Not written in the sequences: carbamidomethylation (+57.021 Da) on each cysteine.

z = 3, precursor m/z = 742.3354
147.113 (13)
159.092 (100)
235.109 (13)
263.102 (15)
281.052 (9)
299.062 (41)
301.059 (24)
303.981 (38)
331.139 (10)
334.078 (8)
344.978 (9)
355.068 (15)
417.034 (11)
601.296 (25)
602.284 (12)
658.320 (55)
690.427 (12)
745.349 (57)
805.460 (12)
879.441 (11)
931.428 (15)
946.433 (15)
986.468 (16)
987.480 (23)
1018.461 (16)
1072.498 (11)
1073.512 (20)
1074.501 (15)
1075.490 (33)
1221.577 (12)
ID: FGGSETNLGTWGSWSGPENNK (90%)
PTMs: none | Intensity explained: 51% | Backbone bonds with an ion: 7 of 20
Peaks accounted for: y1 (147.11), y5 (601.30), y6 (658.32), y7 (745.35), y8 (931.43), y9 (1018.46), y10 (1075.49), b4-H2O (331.14), b10-H2O (946.43), imm. W (159.09)

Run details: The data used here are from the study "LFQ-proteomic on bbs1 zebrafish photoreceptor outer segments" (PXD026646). The sample analysed here came from Danio rerio. Conditions of this sample: material: photoreceptor outer segments (retina); genotype: bbs1 knockout; time: adult, 5 months; extract: sucrose gradient enriched outer segments. Digestion protease: trypsin. Mass spectrometer Q Exactive HF, fragmentation HCD.